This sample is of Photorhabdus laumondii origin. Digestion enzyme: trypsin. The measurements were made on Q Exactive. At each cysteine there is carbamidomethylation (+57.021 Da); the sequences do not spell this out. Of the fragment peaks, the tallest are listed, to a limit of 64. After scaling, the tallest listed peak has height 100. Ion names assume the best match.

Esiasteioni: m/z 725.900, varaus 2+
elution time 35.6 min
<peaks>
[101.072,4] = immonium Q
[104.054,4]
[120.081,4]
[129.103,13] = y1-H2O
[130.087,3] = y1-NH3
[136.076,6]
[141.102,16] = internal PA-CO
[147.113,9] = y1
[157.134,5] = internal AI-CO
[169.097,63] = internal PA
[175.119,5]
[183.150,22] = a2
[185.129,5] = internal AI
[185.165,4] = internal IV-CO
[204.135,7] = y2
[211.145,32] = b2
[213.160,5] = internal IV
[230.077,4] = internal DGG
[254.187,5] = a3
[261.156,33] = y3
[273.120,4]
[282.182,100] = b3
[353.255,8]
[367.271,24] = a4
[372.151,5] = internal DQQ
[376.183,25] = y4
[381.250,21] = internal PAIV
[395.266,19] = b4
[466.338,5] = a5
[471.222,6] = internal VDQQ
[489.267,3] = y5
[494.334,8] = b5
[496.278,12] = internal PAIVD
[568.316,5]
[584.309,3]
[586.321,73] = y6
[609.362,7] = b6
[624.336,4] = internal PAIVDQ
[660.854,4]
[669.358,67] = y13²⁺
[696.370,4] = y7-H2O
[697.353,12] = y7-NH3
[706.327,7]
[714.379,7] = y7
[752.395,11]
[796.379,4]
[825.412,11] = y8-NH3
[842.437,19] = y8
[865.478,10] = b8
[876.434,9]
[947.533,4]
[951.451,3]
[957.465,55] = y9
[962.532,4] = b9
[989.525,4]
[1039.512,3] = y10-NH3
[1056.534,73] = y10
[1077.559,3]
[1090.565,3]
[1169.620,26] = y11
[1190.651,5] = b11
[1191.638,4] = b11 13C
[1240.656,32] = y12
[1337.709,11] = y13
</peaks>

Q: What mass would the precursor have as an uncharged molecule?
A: 1449.785 Da, found by subtracting 1.00728 from the m/z and multiplying the difference by 2.

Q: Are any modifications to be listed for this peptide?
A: Nope.

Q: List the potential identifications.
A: IPAIVDQQPIDGGK, 0.99

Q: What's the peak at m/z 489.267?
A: m/z 489.267 represents y5, namely the last 5 residues (IDGGK), charge 1+.